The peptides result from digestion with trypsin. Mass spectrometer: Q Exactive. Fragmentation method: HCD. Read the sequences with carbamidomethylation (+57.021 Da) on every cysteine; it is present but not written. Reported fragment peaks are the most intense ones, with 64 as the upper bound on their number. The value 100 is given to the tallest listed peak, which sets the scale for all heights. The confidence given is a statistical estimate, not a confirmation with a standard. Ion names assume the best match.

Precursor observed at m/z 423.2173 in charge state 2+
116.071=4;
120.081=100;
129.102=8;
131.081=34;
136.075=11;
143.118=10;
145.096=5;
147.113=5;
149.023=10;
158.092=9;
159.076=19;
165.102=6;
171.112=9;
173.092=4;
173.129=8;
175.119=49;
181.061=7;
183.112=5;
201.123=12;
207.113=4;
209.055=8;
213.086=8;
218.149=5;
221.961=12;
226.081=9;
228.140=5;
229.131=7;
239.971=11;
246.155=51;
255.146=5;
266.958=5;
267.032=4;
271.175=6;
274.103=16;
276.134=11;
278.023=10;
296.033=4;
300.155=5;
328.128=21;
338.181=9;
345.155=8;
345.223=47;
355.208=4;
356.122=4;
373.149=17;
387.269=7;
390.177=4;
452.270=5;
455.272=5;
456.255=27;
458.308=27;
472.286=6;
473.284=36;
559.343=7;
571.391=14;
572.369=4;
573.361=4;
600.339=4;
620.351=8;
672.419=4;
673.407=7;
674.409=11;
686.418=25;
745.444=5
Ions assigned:
- y1 +R, 175.119
- y2 +A, 246.155
- y3 +V, 345.223
- y4 +Q, 473.284
- y5 +F, 620.351
- b2 +[Gln->pyro-Glu]-QN, 226.081
- b3 +F, 373.149
- y1-NH3, 158.092
- y2-NH3, 229.131
- y4-H2O, 455.272
- y4-NH3, 456.255
- b2-NH3, 209.055
- b3-NH3, 356.122
- a3, 345.155
- internal-VA-CO, 143.118
- internal-VA, 171.112
- internal-FQ, 276.134
- internal-NFQ, 390.177
- Imm-F, 120.081
Best match: [Gln->pyro-Glu]-QNFQVAR
Confidence: 99%
Calculated mass: 844.4192 Da
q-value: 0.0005
Neutral mass: 844.420 Da